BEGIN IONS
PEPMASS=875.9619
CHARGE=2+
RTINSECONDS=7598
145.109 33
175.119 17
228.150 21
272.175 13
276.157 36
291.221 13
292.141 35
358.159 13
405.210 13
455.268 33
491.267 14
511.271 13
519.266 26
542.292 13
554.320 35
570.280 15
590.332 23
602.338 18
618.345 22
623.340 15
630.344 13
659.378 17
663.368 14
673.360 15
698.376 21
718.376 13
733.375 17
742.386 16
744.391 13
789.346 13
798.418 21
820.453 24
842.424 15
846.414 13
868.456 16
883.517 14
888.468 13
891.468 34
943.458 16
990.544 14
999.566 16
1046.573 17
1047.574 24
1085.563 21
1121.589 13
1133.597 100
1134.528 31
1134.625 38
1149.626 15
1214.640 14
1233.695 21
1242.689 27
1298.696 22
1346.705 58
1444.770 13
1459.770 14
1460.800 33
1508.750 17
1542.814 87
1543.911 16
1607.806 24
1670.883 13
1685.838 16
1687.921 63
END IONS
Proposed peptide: [iTRAQ4plex]-M[Oxidation]INVSGVALGMIETR
Match probability: 90%
Modified residues: an iTRAQ 4-plex tag on the N-terminus and oxidation on M1; Elemental formula: C71[13C]3H131N20[15N]O23S2; Mass error: -8.4 ppm; Share of listed intensity explained: 26%; Backbone bonds with an ion: 6 of 14; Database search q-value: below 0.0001; Precursor neutral mass: 1749.909 Da; Residues whose order the peaks leave open: I2-N3, G6-I12, E13-T14
Peaks accounted for: 175.12 -> y1 | 405.21 -> y3 | 1046.57 -> y10 | 1133.60 -> y11 | 1459.77 -> y14 | 292.14 -> b1 | 519.27 -> b3 | 618.35 -> b4 | 1346.71 -> b12 | 1214.64 -> y12-H2O | 744.39 -> b6-H2O | 1085.56 -> b10-NH3 | 145.11 -> cleaved tag

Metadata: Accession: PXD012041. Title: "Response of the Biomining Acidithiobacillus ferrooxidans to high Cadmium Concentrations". Origin (species): Acidithiobacillus ferrooxidans ATCC 53993. Cells washed, sonicated; proteins precipitated, reduced (TCEP), alkylated (MMTS), trypsin-digested, iTRAQ 4-plex labelled (114 control, 115 adapted 100 mM CdSO4, 116 75 mM CdSO4 shock), pooled; nanoLC C18 250 min gradient, TripleTOF 5600 IDA. Conditions of this sample: strain: ATCC 53993; material: cells; itraq mix: control (114), adapted to 100 mM CdSO4 (115), 60 min shock in 75 mM CdSO4 (116). Digested with trypsin. The data come from TripleTOF 5600.